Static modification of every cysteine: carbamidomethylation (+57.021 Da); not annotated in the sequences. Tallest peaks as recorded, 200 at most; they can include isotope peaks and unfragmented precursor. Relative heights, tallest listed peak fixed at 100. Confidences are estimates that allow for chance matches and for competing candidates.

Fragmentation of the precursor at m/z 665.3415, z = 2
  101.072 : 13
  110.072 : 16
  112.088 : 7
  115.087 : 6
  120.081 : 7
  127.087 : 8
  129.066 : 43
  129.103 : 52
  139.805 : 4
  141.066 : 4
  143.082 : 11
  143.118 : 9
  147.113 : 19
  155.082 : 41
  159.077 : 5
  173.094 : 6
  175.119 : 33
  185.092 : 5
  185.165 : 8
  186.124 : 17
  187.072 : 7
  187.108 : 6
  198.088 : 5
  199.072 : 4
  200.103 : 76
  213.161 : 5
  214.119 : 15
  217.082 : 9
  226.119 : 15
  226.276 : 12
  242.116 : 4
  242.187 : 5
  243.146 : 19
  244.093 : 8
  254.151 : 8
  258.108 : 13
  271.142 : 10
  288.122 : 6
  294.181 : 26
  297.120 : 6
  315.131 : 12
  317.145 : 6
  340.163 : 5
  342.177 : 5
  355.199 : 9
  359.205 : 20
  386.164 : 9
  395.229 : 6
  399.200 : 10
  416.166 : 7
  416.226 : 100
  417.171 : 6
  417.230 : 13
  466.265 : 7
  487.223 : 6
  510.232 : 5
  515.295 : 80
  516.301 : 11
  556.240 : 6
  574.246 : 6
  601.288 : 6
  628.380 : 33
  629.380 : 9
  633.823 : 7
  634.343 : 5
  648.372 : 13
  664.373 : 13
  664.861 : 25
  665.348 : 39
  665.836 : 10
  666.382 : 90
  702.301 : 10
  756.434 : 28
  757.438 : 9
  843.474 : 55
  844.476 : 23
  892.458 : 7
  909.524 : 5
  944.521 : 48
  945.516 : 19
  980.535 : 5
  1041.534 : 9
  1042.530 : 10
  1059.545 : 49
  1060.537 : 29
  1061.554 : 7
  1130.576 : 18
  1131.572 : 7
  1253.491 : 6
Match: AGAADTSQIVGPSR 99%
PTMs: none
Chemical formula: C54H92N18O21
Precursor error: +0.0 ppm
Backbone bonds with an ion: 11 of 13
Stretches of unproven order: A1-G2, P12-S13
Peak annotations: 101.072: a2; 112.088: immonium R-NH3; 115.087: int. AA-CO; 127.087: int. GP-CO; 129.066: b2; 143.082: int. AA; 155.082: int. GP; 159.077: int. AD-CO; 175.119: y1; 185.092: int. PS; 185.165: int. IV-CO; 187.072: int. AD; 199.072: int. DT-H2O; 200.103: b3; 213.161: int. IV; 217.082: int. DT; 242.116: int. GPS; 243.146: a4; 254.151: int. VGP; 258.108: int. AAD; 271.142: b4; 288.122: int. ADT; 315.131: int. GAAD; 317.145: int. TSQ; 342.177: y3-NH3; 359.205: y3; 386.164: b5; 399.200: y4-NH3; 416.226: y4; 417.230: y4 13C; 487.223: b6; 515.295: y5; 516.301: y5 13C; 556.240: b7-H2O; 574.246: b7; 628.380: y6; 629.380: y6 13C; 702.301: b8; 756.434: y7; 757.438: y7 13C; 843.474: y8; 844.476: y8 13C; 944.521: y9; 1041.534: y10-H2O; 1042.530: y10-NH3; 1059.545: y10; 1130.576: y11; 1131.572: y11 13C

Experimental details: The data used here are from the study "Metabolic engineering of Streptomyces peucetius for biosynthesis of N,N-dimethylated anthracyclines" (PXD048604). Sampled organism(s): Streptomyces peucetius subsp. caesius. Protease used: trypsin. Measured on Q Exactive HF (HCD).